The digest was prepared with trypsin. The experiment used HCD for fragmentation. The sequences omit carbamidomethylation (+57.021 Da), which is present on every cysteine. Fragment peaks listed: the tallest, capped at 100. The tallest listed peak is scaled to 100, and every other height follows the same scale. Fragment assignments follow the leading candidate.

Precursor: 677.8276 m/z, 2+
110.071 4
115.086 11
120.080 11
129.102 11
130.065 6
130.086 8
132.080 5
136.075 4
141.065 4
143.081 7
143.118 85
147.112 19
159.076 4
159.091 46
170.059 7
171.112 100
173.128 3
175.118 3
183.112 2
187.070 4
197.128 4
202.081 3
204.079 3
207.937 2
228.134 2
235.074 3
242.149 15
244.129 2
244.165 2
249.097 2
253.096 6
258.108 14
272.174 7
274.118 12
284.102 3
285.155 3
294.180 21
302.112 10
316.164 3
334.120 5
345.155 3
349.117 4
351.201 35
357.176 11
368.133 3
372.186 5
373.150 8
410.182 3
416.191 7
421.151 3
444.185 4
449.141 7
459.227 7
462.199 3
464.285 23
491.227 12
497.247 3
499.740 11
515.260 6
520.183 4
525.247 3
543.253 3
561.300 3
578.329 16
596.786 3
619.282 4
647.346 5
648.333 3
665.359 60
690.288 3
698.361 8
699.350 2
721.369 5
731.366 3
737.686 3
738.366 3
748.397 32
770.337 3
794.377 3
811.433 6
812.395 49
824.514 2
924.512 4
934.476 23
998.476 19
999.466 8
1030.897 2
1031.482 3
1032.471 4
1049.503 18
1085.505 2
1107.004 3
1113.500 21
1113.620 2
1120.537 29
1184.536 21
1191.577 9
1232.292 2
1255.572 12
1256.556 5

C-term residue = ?
The residue is lysine (K).

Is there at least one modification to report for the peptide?
Yes, the peptide carries oxidation on M6.

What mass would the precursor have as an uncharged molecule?
1353.641 Da, where the mass equals 2 times (m/z − 1.00728).

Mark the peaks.
171.112: b2 | 143.118: a2 | 665.359: y6 | 812.395: y7 | 159.091: imm W | 351.201: y3 | 748.397: y7-CH4SO | 1120.537: y10-CH4SO | 934.476: y8-CH4SO | 464.285: y4 | 1113.500: y9 | 294.180: y2 | 1184.536: y10 | 147.112: y1 | 998.476: y8 | 1049.503: y9-CH4SO | 578.329: y5 | 242.149: b3 | 258.108: int. AAD | 274.118: int. DW-CO | 1255.572: y11 | 491.227: y8-NH3(2+) | 499.740: y8(2+) | 129.102: y1-H2O | 357.176: b4 | 115.086: int. AA-CO | 120.080: imm F | 302.112: int. DW | 1191.577: y11-CH4SO | 130.086: y1-NH3 | 373.150: int. ADW | 143.081: int. AA | 515.260: a5 | 334.120: int. WM(ox) | 647.346: y6-H2O | 372.186: int. SNLG | 444.185: int. AADW | 349.117: int. M(ox)SN | 159.076: int. AD-CO | 520.183: int. ADWM(ox) | 619.282: y11-H2O(2+) | 187.070: int. AD | 561.300: y5-NH3 | 421.151: int. WM(ox)S | 462.199: int. M(ox)SNL | 794.377: y7-H2O | 235.074: int. M(ox)S | 202.081: int. SN | 648.333: y6-NH3 | 690.288: b6 | 543.253: b5 | 285.155: int. NLG | 525.247: b5-H2O | 228.134: int. NL

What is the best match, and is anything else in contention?
VAADWM(ox)SNLGFK (0.99)

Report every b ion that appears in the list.
b2, b3, b4, b5 and b6.